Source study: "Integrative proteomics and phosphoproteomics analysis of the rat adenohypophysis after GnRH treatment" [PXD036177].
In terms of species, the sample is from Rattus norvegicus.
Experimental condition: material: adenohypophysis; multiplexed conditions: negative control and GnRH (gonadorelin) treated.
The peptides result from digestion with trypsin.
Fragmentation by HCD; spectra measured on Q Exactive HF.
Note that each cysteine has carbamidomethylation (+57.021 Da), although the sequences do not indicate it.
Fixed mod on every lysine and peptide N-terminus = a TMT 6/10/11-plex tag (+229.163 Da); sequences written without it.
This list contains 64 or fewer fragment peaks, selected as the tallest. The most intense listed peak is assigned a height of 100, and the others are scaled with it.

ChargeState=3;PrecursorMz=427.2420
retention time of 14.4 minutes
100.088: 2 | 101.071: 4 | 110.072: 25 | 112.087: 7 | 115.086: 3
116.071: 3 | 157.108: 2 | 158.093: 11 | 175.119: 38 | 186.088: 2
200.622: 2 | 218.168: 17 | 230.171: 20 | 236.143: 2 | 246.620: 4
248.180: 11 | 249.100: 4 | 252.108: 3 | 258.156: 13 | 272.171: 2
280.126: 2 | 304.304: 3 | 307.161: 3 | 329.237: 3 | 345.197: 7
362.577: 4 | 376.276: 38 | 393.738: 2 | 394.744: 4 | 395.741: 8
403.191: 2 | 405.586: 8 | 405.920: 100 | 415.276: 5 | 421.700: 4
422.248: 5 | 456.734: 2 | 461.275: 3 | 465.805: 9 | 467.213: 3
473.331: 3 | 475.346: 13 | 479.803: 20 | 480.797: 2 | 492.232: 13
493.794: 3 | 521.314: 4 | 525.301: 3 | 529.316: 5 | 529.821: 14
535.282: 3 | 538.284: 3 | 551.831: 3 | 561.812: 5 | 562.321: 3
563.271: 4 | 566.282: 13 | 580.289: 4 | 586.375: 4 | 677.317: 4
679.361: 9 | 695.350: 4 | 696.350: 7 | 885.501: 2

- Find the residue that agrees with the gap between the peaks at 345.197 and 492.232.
  The interval measures 147.035 and matches methionine (M) with oxidation, residue mass 147.035.

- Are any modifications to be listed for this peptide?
  Yes. To report: oxidation on M2.

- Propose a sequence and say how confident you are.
  DM[+15.9949]ANQVK, 0.99

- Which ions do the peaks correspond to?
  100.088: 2 ? | 101.071: 4 immonium Q | 110.072: 25 ? | 112.087: 7 ? | 115.086: 3 ?
116.071: 3 ? | 157.108: 2 ? | 158.093: 11 ? | 175.119: 38 ? | 186.088: 2 ?
200.622: 2 ? | 218.168: 17 ? | 230.171: 20 intact tag | 236.143: 2 ? | 246.620: 4 ?
248.180: 11 ? | 249.100: 4 ? | 252.108: 3 ? | 258.156: 13 ? | 272.171: 2 ?
280.126: 2 ? | 304.304: 3 ? | 307.161: 3 ? | 329.237: 3 ? | 345.197: 7 b1
362.577: 4 ? | 376.276: 38 y1 | 393.738: 2 ? | 394.744: 4 y5^2+ | 395.741: 8 ?
403.191: 2 ? | 405.586: 8 ? | 405.920: 100 ? | 415.276: 5 ? | 421.700: 4 ?
422.248: 5 ? | 456.734: 2 ? | 461.275: 3 ? | 465.805: 9 ? | 467.213: 3 ?
473.331: 3 ? | 475.346: 13 y2 | 479.803: 20 ? | 480.797: 2 ? | 492.232: 13 b2
493.794: 3 ? | 521.314: 4 ? | 525.301: 3 ? | 529.316: 5 ? | 529.821: 14 ?
535.282: 3 a3 | 538.284: 3 ? | 551.831: 3 ? | 561.812: 5 ? | 562.321: 3 ?
563.271: 4 b3 | 566.282: 13 ? | 580.289: 4 ? | 586.375: 4 y3-17 | 677.317: 4 b4
679.361: 9 ? | 695.350: 4 ? | 696.350: 7 ? | 885.501: 2 ?

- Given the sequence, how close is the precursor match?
  By calculation the m/z is 427.2409, which means an error of +2.7 ppm.